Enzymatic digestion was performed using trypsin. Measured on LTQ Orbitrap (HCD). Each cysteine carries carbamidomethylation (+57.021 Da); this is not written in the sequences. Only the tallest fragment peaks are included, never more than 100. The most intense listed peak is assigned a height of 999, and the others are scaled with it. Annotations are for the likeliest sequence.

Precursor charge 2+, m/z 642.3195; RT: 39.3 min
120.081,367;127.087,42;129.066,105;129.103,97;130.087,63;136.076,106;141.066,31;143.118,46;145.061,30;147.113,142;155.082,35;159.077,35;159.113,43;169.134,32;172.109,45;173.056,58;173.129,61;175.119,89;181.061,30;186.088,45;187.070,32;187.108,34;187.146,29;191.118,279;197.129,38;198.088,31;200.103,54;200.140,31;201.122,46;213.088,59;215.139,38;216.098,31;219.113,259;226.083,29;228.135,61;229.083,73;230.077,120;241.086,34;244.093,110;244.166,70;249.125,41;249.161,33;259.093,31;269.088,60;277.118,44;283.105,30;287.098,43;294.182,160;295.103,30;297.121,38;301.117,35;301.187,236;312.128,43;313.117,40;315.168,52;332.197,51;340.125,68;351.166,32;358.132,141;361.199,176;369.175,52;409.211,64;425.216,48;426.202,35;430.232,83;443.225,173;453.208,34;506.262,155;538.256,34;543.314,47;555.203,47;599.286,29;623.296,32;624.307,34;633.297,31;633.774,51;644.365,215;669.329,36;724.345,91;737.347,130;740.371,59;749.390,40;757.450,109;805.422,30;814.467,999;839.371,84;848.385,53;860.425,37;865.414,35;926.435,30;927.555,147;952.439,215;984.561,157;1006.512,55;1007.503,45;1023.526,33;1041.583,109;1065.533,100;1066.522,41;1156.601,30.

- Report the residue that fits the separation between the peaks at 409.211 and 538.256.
  The interval measures 129.045 and matches glutamate (E), residue mass 129.043.

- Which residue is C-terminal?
  Lysine, K.

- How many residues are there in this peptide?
  The peptide is 11 residues long.

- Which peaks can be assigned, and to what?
  147.113 = y1, 294.182 = y2, 409.211 = y3, 538.256 = y4, 737.347 = y6, 369.175 = y6^2, 865.414 = y7, 952.439 = y8, 1065.533 = y9, 219.113 = b2, 332.197 = b3, 129.103 = y1-H2O, 130.087 = y1-NH3, 848.385 = y7-NH3, 191.118 = a2, 120.081 = immonium F

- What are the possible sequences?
  1. AFLSQAQEDFK | 99%

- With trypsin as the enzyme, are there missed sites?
  There are none.

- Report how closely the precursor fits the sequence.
  The m/z calculates to 642.3170, so the error is +4.0 ppm.

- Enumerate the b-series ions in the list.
  b2 and b3.

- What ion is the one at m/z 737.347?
  It is y6 at m/z 737.347: the last 6 residues (AQEDFK), charge 1+.